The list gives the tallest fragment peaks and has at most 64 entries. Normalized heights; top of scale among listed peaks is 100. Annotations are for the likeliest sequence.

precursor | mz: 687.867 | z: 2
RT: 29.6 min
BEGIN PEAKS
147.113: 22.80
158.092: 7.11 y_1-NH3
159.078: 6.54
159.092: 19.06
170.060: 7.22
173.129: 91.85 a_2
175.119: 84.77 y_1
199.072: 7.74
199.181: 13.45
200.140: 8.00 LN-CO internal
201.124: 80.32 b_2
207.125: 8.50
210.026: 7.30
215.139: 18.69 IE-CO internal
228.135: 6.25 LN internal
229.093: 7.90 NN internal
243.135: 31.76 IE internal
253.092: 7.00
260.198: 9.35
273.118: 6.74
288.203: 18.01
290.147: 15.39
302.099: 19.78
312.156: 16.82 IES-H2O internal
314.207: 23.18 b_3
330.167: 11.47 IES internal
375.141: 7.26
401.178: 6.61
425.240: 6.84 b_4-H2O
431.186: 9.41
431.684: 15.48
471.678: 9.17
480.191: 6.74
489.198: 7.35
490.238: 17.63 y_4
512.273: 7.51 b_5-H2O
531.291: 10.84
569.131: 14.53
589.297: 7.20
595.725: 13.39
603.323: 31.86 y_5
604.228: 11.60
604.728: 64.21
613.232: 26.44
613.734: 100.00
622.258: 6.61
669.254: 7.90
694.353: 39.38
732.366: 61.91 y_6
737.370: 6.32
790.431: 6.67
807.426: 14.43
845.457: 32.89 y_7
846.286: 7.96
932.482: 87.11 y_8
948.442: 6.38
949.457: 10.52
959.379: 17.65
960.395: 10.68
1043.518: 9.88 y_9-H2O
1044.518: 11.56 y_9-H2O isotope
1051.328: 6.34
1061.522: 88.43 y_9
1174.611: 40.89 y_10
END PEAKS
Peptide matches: {"SIIESIELNNSR": "99%"}
Mods: none

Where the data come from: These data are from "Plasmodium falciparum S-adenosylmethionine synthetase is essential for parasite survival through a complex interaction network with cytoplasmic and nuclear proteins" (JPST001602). Experimental condition: organism: Plasmodium falciparum; strain: NF54; extract: streptavidin pull-down of biotinylated proteins; method: nanoLC-MS/MS Orbitrap Exploris 480 DDA positive mode. Digestion: trypsin. Fragmentation used: HCD.